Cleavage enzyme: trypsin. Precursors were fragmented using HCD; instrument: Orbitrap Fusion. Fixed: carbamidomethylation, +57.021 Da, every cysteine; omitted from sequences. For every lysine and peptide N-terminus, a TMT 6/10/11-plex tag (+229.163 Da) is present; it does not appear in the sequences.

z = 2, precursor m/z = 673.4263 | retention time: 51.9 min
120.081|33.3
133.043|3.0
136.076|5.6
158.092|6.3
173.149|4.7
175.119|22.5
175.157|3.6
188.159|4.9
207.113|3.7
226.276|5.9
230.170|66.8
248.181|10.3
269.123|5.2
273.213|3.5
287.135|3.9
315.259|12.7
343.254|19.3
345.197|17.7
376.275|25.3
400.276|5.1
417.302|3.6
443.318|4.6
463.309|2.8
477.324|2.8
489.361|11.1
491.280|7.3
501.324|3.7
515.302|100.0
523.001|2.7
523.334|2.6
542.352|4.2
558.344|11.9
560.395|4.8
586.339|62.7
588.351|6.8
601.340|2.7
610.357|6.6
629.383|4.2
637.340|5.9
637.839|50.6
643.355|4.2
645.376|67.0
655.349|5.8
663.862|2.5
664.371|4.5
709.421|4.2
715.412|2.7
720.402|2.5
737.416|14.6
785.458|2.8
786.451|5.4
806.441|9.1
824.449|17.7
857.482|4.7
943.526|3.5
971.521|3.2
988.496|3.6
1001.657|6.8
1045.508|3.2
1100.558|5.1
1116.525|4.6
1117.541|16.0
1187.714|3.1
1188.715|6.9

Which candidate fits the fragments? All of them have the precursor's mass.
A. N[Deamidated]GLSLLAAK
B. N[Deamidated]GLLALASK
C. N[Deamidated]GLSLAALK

Candidate C.

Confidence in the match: 98%
Peaks accounted for: y1 +K (376.275), y2 +L (489.361), y3 +A (560.395), y8 (1001.657), y8^2 (501.324), b1 +N[Deamidated] (345.197), b3 +GL (515.302), b5 +SL (715.412), b6 +A (786.451), b7 +A (857.482), cleaved tag (230.170)